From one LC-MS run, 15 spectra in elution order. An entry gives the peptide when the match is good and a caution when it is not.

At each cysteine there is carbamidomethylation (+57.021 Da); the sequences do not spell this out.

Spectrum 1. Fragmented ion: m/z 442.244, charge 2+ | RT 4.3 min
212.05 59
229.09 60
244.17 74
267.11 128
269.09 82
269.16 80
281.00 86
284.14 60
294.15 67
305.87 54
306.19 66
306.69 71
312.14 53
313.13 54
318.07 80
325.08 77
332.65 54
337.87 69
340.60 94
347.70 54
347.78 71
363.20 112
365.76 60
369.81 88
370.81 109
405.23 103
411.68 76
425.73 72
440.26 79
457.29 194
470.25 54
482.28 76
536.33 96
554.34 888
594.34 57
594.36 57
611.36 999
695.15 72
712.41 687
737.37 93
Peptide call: GNTGPGRPK
Assignment confidence: 90%
Assigned peaks:
y2: 244.17
y5-NH3(2+): 269.16
y6(2+): 306.19
y7-H2O(2+): 347.70
y4-NH3: 440.26
y4: 457.29
y5: 554.34
y6-NH3: 594.34
y6: 611.36
y7: 712.41
b8: 737.37

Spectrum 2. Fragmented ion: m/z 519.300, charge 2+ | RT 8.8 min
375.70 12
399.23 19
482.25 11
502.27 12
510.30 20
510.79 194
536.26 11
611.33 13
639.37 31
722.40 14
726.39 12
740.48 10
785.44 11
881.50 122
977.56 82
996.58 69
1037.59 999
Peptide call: LREPNRPR
Assignment confidence: 60%
Could also be: something else (confidence 40%)
Assigned peaks:
y6-H2O(2+): 375.70
b3: 399.23
precursor-H2O(2+): 510.30
precursor-NH3(2+): 510.79
y5: 639.37
precursor: 1037.59

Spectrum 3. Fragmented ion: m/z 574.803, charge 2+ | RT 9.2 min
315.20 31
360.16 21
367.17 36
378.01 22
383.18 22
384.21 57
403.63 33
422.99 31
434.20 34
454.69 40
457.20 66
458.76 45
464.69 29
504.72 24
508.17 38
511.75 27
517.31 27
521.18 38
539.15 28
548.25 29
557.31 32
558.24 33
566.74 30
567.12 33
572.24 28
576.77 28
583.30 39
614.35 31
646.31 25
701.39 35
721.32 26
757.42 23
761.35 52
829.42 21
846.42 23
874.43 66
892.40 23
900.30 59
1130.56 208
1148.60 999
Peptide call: KKEEMDLQK
Assignment confidence: 90%
Assigned peaks:
b5: 646.31
b6: 761.35
b7: 874.43
y7: 892.40
precursor: 1148.60

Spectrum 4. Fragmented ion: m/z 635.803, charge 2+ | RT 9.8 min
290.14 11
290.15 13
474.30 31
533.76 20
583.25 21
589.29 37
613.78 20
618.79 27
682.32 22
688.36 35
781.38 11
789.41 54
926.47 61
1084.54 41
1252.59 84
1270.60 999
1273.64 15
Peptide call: GEGTHTVVAEDR
Assignment confidence: 99%
Assigned peaks:
y2: 290.14
y10-H2O(2+): 533.76
y5: 589.29
b7: 682.32
y6: 688.36
b8: 781.38
y7: 789.41
y8: 926.47
y10: 1084.54
precursor: 1270.60

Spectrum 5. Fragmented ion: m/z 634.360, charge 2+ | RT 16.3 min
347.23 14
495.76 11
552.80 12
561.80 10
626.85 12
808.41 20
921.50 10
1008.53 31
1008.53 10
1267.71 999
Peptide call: TRHQGVELSLK
Assignment confidence: 90%
Assigned peaks:
y3: 347.23
b9-H2O(2+): 495.76
b10-NH3(2+): 552.80
b7: 808.41
b8: 921.50
b9: 1008.53
precursor: 1267.71

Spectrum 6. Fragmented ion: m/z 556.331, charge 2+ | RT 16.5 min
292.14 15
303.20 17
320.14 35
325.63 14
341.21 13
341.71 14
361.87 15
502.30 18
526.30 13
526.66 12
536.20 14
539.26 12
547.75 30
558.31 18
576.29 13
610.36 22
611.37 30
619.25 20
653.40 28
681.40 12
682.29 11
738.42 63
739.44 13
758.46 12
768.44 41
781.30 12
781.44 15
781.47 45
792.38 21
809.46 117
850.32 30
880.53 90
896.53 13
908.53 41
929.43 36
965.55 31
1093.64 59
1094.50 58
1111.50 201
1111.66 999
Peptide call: RTPAALAGAVGK
Assignment confidence: 90%
Assigned peaks:
y3: 303.20
b7(2+): 341.21
y6: 502.30
b6: 610.36
a7: 653.40
b7: 681.40
b8: 738.42
a9: 781.47
b9: 809.46
a10: 880.53
b10: 908.53
b11: 965.55
precursor: 1111.66

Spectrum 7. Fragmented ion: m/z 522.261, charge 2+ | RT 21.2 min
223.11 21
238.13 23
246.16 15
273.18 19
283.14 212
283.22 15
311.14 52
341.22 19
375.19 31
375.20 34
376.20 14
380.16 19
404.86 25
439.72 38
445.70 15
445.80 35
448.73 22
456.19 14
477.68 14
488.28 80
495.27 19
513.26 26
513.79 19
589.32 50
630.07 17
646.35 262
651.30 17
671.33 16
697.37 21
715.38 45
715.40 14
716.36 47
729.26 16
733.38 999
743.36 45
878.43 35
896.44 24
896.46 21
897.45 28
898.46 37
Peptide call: FYSGTLEAR
Assignment confidence: 99%
Assigned peaks:
y2: 246.16
a2: 283.14
b2: 311.14
y3: 375.20
b3-H2O: 380.16
y8-H2O(2+): 439.72
y8(2+): 448.73
y4: 488.28
precursor-H2O(2+): 513.26
y5: 589.32
y6: 646.35
b6-H2O: 651.30
y7-H2O: 715.38
y7-NH3: 716.36
y7: 733.38
y8-H2O: 878.43
y8: 896.44

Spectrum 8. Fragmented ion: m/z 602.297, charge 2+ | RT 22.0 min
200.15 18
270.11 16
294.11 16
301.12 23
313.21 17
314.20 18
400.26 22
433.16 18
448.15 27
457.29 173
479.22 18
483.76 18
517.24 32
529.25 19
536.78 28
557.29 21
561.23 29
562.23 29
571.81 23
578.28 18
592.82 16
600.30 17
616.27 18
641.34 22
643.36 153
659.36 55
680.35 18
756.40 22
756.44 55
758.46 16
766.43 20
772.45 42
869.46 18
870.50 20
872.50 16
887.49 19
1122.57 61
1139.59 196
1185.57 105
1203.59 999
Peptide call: M(ox)GENLWGRPK
Assignment confidence: 99%
Assigned peaks:
GEN internal: 301.12
y3: 400.26
b4: 448.15
y4: 457.29
b9(2+): 529.25
b5: 561.23
y5: 643.36
y6: 756.44
y7: 870.50
precursor: 1203.59

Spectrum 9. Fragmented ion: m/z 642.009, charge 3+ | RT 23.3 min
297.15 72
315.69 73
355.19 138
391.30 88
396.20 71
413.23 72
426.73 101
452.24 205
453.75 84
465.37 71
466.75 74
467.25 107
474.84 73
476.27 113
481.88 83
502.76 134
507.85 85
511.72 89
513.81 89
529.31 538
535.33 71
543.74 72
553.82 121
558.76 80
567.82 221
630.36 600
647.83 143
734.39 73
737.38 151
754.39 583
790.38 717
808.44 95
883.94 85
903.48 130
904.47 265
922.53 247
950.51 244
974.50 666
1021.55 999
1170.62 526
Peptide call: GNAVRQQPVALCTPGVTR
Assignment confidence: 90%
Assigned peaks:
y6(2+): 315.69
TPGV internal: 355.19
y8(2+): 452.24
b9-H2O(2+): 466.75
b9-NH3(2+): 467.25
b10-NH3(2+): 502.76
y5: 529.31
b11(2+): 567.82
y6: 630.36
b12(2+): 647.83
b7-NH3: 737.38
b7: 754.39
y7: 790.38
y8: 903.48
b9: 950.51
y9: 974.50
b10: 1021.55
y11: 1170.62

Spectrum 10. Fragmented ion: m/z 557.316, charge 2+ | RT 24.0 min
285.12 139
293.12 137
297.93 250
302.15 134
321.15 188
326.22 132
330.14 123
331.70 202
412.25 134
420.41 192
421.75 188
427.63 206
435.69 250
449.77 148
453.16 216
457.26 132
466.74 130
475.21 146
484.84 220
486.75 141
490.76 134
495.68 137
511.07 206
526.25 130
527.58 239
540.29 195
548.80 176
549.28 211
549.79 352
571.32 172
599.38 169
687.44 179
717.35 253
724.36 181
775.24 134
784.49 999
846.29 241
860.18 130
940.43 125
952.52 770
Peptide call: TGGNPNLTLVK
Assignment confidence: 90%
Assigned peaks:
b4: 330.14
y8(2+): 449.77
precursor-NH3(2+): 548.80
y6: 687.44
y7: 784.49

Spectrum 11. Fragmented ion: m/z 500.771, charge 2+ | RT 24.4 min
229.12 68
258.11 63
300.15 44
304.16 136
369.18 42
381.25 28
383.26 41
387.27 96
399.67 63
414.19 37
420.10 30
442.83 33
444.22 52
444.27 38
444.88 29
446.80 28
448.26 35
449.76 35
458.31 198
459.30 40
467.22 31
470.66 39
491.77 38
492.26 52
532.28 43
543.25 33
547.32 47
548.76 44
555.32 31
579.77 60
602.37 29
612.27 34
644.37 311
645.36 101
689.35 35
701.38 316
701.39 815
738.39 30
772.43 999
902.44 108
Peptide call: DLAGGEAVIR
Assignment confidence: 99%
Assigned peaks:
b2: 229.12
GEA internal: 258.11
b3: 300.15
y3: 387.27
y4: 458.31
precursor-H2O(2+): 491.77
precursor-NH3(2+): 492.26
b6: 543.25
y6: 644.37
y7: 701.39
y8: 772.43

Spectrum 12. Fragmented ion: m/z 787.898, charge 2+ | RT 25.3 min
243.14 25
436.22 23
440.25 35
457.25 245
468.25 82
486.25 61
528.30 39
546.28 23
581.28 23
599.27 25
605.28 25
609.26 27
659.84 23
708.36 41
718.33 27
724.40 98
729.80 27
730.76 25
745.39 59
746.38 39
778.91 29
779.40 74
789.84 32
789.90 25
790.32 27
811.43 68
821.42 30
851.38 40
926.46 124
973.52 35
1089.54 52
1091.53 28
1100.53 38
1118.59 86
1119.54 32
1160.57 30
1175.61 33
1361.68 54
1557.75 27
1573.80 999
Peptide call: ELTAAYDSPVAPGQR
Assignment confidence: 99%
Assigned peaks:
y4: 457.25
b5-H2O: 468.25
b5: 486.25
y5: 528.30
y7: 724.40
y8: 811.43
b8: 851.38
y9: 926.46
y10: 1089.54
b11-H2O: 1100.53
y11: 1160.57

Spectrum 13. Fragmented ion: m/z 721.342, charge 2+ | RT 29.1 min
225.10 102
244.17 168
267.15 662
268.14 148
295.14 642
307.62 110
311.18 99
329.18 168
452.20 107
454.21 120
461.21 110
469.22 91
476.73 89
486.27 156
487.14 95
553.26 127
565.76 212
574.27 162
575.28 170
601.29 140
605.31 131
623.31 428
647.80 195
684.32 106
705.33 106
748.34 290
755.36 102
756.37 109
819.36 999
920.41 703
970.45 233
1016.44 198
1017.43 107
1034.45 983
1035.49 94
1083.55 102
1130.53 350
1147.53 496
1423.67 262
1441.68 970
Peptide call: FFLNTAM(ox)DQNPK
Assignment confidence: 99%
Assigned peaks:
y2: 244.17
a2: 267.15
b2: 295.14
y8-NH3(2+): 452.20
y4: 486.27
y10-NH3(2+): 565.76
y10(2+): 574.27
y5: 601.29
b5-H2O: 605.31
b5: 623.31
y11(2+): 647.80
y6-CH4SO: 684.32
y6: 748.34
y7: 819.36
y8: 920.41
y9-CH4SO: 970.45
y9-H2O: 1016.44
y9-NH3: 1017.43
y9: 1034.45
y10-NH3: 1130.53
y10: 1147.53
precursor: 1441.68

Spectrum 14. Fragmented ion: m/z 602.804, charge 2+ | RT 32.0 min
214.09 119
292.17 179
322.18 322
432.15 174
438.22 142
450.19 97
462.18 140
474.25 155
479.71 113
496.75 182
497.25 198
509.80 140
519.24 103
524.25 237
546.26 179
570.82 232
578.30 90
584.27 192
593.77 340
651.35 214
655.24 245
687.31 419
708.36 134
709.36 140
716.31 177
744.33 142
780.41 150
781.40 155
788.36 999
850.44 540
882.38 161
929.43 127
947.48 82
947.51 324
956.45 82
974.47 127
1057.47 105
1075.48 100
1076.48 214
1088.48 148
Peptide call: AWPAAGALYER
Assignment confidence: 90%
Assigned peaks:
y3-NH3: 450.19
y9(2+): 474.25
b5: 497.25
y5: 651.35
y6: 708.36
y8: 850.44
y9: 947.48
Likely co-fragmented peptide: QTWTYSDFR (2+, m/z 602.27): y4 524.25, y5 687.31, y6 788.36, y8 1075.48

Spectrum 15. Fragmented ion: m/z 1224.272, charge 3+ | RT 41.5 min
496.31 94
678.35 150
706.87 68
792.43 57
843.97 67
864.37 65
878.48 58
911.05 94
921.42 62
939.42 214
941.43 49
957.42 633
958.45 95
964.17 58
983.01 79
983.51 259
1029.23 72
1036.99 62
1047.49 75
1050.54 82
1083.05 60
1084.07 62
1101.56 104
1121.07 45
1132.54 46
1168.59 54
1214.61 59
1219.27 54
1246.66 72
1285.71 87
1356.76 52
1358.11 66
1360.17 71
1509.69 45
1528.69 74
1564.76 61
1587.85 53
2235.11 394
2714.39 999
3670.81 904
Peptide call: SSSPPELMGAPPPSTAPAQDGLLGGPVADASAQAQAQAK
Assignment confidence: 60%
Could also be: something else (confidence 40%)
Assigned peaks:
y14(2+): 678.35
y15(2+): 706.87
b10-H2O: 939.42
b10: 957.42
y25(2+): 1168.59
y24: 2235.11
y29: 2714.39
precursor: 3670.81

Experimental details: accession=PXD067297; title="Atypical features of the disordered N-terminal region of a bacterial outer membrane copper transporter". Sample source (organism): Caulobacter vibrioides NA1000. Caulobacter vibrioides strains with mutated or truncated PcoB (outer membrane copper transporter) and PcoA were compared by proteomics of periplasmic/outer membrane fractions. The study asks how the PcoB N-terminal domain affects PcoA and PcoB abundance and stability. The sample: strain: NA1000; medium: PYE. Digested with trypsin. Acquisition was done on timsTOF Pro.